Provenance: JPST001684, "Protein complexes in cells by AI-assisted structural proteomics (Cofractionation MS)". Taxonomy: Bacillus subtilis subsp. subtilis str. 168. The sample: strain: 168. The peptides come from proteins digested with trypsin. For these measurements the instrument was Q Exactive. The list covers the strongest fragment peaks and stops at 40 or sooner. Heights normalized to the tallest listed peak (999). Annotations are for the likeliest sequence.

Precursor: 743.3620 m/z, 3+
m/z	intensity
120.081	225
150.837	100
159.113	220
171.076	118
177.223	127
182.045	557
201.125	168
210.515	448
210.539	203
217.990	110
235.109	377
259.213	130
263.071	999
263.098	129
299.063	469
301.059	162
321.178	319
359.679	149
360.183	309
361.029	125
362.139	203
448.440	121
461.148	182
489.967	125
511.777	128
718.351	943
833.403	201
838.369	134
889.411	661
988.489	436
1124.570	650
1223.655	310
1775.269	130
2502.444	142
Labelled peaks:
| m/z | ion |
|---|---|
| 718.351 | y14++ |
| 235.109 | b2 +FS |
| 988.489 | y20-H2O++ |
| 120.081 | F immonium |
Suggested sequence: FSGGETLTYGLDQDGVGISPSK - 60%
Precursor neutral mass: 2227.064 Da